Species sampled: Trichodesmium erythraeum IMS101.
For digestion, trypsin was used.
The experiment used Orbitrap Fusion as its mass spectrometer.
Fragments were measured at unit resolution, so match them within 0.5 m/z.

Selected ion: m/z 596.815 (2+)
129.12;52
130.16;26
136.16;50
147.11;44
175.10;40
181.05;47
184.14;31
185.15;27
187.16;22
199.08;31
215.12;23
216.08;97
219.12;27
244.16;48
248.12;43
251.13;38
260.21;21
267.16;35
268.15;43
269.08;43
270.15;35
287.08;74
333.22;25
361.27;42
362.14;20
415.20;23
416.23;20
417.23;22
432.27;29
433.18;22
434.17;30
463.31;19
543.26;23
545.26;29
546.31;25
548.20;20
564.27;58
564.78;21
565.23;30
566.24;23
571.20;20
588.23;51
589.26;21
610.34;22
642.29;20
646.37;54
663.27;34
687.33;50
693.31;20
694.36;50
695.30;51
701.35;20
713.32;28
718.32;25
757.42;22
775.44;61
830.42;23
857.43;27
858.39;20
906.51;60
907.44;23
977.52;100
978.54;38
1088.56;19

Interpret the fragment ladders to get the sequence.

Given a precursor m/z of 596.815 and a charge of 2+, the neutral mass equals 1191.615 Da.

y series, C-terminal end first, starting from the mass of water plus a proton (19.018):
y1 147.11: +128.09 = K/Q
y2 260.21: +113.10 = L/I
y3 361.27: +101.06 = T
y4 432.27: +71.00 = A
y5 545.26: +112.99 = L/I
y6 646.37: +101.11 = T
y7 775.44: +129.07 = E
y8 906.51: +131.07 = M
y9 977.52: +71.01 = A
Gap between the last y ion and the whole peptide (MH+): 215.10 = a gap consistent with K/Q + S, or N + T

b ladder from the N-terminus, baseline proton = 1.007:
b2 216.08: +215.07 = a gap consistent with K/Q + S, or N + T
b3 287.08: +71.00 = A

Combined: [215.07 Da]AMETLATL(K/Q). These steps give only the mass of each gap. Each L may be isoleucine.

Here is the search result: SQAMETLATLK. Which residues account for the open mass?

Gap 215.07 -> SQ (215.091)
The whole peptide comes to 1191.617 Da, against 1191.615 measured.

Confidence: 99%
Identified fragments: y1-H2O (129.12), y1 (147.11), b2-NH3 (199.08), b2 (216.08), y2 (260.21), b3 (287.08), y3 (361.27), y4-NH3 (415.20), y4 (432.27), y5 (545.26), y6 (646.37), y7-H2O (757.42), y7 (775.44), y8 (906.51), y8 isotope (907.44), y9 (977.52), y9 isotope (978.54), y10-NH3 (1088.56)